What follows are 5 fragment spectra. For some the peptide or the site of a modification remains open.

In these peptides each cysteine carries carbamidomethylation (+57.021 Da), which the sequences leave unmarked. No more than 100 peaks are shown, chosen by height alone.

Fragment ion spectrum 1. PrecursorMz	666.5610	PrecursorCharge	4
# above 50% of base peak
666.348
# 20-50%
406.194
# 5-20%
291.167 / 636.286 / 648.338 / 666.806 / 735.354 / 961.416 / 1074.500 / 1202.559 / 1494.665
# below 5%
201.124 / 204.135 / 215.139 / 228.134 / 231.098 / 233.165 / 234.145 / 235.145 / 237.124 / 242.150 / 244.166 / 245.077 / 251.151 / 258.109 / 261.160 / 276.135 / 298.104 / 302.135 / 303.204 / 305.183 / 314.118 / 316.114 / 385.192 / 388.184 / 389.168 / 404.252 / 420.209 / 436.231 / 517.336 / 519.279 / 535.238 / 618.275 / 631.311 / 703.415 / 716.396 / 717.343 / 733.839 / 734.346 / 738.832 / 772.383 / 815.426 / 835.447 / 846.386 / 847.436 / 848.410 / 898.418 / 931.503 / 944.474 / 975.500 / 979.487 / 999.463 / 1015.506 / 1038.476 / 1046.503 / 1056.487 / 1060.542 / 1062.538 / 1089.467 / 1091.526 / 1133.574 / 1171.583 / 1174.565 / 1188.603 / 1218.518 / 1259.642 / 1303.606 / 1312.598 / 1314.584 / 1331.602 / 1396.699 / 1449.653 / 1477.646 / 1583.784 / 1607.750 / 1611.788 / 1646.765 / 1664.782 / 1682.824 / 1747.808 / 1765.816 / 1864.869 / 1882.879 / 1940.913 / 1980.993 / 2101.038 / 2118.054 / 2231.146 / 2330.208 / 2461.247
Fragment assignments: 636.286 y6; 1494.665 b12; 1202.559 b10; 735.354 y7; 961.416 b8; 1074.500 b9; 1038.476 y10-H2O; 1056.487 y10; 898.418 y8; 535.238 y5; 1664.782 b14; 1747.808 b15-H2O; 1607.750 b13; 1314.584 b11-NH3; 305.183 y3; 1331.602 b11; 420.209 y4; 258.109 internal QE; 1046.503 a9; 1765.816 b15; 1174.565 a10; 204.135 y2; 1477.646 b12-NH3; 1303.606 a11; 846.386 b7; 242.150 internal LQ; 999.463 y9; 201.124 internal VT; 717.343 y7-H2O; 228.134 b2; 1646.765 b14-H2O; 618.275 y6-H2O; 738.832 b12-H2O++
What it could be:
1) INNHEHTDLQEYLGTYVTDDTGK: confident
Modified residues: none | Molecular formula: C114H171N31O43 | Theoretical neutral mass: 2662.2147 Da | Matched intensity: 31% | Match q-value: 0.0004

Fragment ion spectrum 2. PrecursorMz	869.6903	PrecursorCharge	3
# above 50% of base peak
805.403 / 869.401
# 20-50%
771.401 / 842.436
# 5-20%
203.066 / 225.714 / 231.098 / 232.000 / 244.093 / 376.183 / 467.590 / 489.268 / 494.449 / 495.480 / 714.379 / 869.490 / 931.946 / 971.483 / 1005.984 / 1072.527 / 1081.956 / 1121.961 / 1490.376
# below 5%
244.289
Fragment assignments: 771.401 y8; 842.436 y9; 203.066 b2; 376.183 y4; 714.379 y7; 1072.527 y11; 971.483 y10; 489.268 y5; 231.098 internal ET; 244.093 internal EN
What it could be:
1) SDENGDDNDSKNDETEAGPQLGGDK: probable
Modified residues: none | Molecular formula: C100H155N31O51 | Theoretical neutral mass: 2606.0488 Da | Matched intensity: 40% | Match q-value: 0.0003

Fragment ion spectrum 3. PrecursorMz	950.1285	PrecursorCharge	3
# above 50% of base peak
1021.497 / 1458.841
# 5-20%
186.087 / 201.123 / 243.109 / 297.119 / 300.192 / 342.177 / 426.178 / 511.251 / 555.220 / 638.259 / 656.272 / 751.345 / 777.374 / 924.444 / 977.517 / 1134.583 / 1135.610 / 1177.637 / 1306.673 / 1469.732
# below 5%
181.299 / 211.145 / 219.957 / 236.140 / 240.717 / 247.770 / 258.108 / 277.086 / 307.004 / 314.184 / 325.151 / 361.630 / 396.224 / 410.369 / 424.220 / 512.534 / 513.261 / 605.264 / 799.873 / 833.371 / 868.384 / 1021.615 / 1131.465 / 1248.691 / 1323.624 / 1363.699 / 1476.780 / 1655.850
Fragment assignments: 1021.497 y9; 426.178 b3; 777.374 y7; 1134.583 y10; 638.259 b5-H2O; 555.220 b4; 751.345 b6-H2O; 924.444 y8; 656.272 b5; 201.123 internal LS; 511.251 y9++; 211.145 internal LP; 277.086 internal M(+15.99)E; 258.108 internal QE
What it could be:
1) (-17.03)-QWQETLSQM(+15.99)ELLDLLPFSDELSAR: probable
Modified residues: cyclisation to pyroglutamate on the N-terminus and oxidation on M9 | Molecular formula: C126H194N30O43S | Theoretical neutral mass: 2847.3637 Da | Matched intensity: 44% | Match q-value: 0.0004

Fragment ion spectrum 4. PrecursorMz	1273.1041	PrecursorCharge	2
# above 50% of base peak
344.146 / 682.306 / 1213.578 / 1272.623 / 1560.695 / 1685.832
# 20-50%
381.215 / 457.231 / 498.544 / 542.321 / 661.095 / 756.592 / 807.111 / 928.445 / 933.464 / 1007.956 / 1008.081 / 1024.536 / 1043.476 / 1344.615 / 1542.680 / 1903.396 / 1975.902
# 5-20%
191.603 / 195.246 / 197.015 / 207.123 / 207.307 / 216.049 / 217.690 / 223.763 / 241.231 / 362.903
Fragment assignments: 344.146 b3; 1560.695 y14; 1213.578 y11; 682.306 y6; 457.231 b4; 1975.902 y18; 928.445 y8; 1043.476 y9; 1344.615 y12; 381.215 y3; 1542.680 y14-H2O
What it could be:
1) DLDLLSSQLSEMGLDFVGEDAYK: probable
Modified residues: none | Molecular formula: C111H173N25O41S | Theoretical neutral mass: 2544.1942 Da | Matched intensity: 48% | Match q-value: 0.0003

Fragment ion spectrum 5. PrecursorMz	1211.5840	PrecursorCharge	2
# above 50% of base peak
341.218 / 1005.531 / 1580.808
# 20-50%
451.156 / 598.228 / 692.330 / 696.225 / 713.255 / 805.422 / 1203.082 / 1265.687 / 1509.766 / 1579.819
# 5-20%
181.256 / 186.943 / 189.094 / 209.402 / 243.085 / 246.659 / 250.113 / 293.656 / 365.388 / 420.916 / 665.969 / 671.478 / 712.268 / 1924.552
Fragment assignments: 1005.531 y10; 1265.687 y12; 805.422 y8; 598.228 b6-NH3; 1203.082 precursor-NH3++; 713.255 b7-NH3; 1579.819 y15; 692.330 y7; 451.156 b5-NH3; 712.268 b7-H2O
What it could be:
1) (-17.03)-QANGNFDIANEFISILSSANGTR: possible

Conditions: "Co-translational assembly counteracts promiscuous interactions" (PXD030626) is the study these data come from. The biological source of the sample is Saccharomyces cerevisiae. Peptides were generated by digestion with trypsin. Measurements were performed with Orbitrap Fusion Lumos as the instrument. Fragment m/z values are singly charged equivalents where a charge could be assigned, and as recorded otherwise.